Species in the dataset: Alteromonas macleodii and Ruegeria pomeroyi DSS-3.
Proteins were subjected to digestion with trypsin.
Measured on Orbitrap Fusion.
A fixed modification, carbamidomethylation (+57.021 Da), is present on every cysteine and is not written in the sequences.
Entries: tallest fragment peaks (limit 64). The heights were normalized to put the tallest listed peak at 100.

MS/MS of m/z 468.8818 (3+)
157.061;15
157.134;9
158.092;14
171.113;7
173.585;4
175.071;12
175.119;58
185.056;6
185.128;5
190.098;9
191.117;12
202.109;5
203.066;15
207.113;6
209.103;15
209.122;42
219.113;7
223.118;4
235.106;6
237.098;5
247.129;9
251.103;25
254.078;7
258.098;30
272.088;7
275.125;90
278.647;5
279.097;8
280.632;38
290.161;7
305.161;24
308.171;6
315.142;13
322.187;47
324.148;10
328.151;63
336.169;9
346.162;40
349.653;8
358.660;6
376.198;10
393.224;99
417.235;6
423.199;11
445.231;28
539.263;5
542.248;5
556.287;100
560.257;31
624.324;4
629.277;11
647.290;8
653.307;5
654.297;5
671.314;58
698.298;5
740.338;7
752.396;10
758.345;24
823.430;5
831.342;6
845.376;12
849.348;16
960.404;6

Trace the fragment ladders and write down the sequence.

The precursor, m/z 468.8818 with charge state 3+, has neutral mass 1403.624 Da.

Take water plus a proton (19.018) as the start and read the y series from the C-terminus:
y1 175.119: +156.101 = R
y2 322.187: +147.068 = F
y3 393.224: +71.037 = A
y4 556.287: +163.063 = Y
y5 671.314: +115.027 = D
y6 758.345: +87.031 = S
y7 845.376: +87.031 = S
y8 960.404: +115.028 = D
From the final y ion to the full peptide (MH+): 444.23 = a stretch that the mass alone does not identify

In the b series, reading runs from the N-terminus and begins at a proton (1.007):
b2 275.125: +274.118 = tentatively H + H
b3 346.162: +71.037 = A
b4 445.231: +99.069 = V
b5 560.257: +115.026 = D
b6 647.290: +87.033 = S
b8 849.348: +202.058 = maybe A + M, or D + S; order not shown

Combined: [274.118]AVDSSDYAFR. These steps give only the mass of each gap.

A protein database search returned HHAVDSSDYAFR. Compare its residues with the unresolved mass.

HH accounts for the 274.118 gap (calc. 274.118).
Peptide mass: 1403.622 Da (calculated).

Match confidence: near certain
Assignments: int. SS-H2O = 157.061 | y1-NH3 = 158.092 | int. AV = 171.113 | b3^2 = 173.585 | int. SS = 175.071 | y1 = 175.119 | int. DS-H2O = 185.056 | int. AF-CO = 191.117 | int. DS = 203.066 | int. YA-CO = 207.113 | int. HA = 209.103 | int. AF = 219.113 | b4^2 = 223.118 | int. YA = 235.106 | a2 = 247.129 | int. DY-CO = 251.103 | b2 = 275.125 | y4^2 = 278.647 | int. DY = 279.097 | b5^2 = 280.632 | y2-NH3 = 305.161 | int. HAV = 308.171 | b6-H2O^2 = 315.142 | y2 = 322.187 | b6^2 = 324.148 | b3-H2O = 328.151 | b3 = 346.162 | b7-H2O^2 = 358.660 | y3-NH3 = 376.198 | y3 = 393.224 | a4 = 417.235 | int. HAVD = 423.199 | b4 = 445.231 | y4-NH3 = 539.263 | b5-H2O = 542.248 | y4 = 556.287 | b5 = 560.257 | b6-H2O = 629.277 | b6 = 647.290 | y5-H2O = 653.307 | y5 = 671.314 | y6-H2O = 740.338 | y6 = 758.345 | b8-H2O = 831.342 | y7 = 845.376 | b8 = 849.348 | y8 = 960.404